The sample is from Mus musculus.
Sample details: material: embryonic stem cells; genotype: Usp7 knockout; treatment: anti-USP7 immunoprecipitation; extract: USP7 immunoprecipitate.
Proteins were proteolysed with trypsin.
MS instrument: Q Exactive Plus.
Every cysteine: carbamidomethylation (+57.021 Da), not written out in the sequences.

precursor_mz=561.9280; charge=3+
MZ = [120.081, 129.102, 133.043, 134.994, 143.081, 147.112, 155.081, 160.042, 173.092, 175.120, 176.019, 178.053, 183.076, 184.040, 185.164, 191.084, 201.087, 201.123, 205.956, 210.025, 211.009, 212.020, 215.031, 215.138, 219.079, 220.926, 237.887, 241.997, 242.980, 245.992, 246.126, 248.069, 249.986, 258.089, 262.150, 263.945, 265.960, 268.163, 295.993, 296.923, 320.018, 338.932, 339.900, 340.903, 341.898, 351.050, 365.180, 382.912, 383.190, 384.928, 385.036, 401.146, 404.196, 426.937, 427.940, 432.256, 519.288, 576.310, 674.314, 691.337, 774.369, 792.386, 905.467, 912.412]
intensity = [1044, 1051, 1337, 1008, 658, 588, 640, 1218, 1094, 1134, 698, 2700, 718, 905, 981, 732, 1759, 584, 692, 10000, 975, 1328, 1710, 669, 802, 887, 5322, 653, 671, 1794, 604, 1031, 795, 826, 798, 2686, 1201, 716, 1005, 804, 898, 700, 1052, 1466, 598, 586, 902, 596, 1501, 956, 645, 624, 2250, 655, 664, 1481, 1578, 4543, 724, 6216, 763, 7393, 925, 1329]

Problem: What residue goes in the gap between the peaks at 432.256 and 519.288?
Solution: Measured gap 87.032 versus residue mass 87.032: a match to serine (S).

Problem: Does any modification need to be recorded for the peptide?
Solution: Yes; deamidation on N10.

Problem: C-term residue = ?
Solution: Arginine, i.e. R.

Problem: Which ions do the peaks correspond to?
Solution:
- y1 +R, 175.120
- y2 +S, 262.150
- y4 +GI, 432.256
- y5 +S, 519.288
- y6 +G, 576.310
- y7 +N(+0.98), 691.337
- y8 +T, 792.386
- y9 +I, 905.467
- b2 +EA, 201.087
- y7-NH3, 674.314
- y8-H2O, 774.369
- b2-H2O, 183.076
- b4-H2O, 383.190
- a2, 173.092
- immonium C(cam), 133.043

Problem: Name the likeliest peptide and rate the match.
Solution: EAISMSCITN(+0.98)GSGISR - 99%

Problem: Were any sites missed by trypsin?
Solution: The peptide contains none.

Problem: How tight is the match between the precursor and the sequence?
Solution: The computed m/z is 561.9274; the error is therefore +1.1 ppm.

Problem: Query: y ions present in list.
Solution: y1, y2, y4, y5, y6, y7, y8 and y9.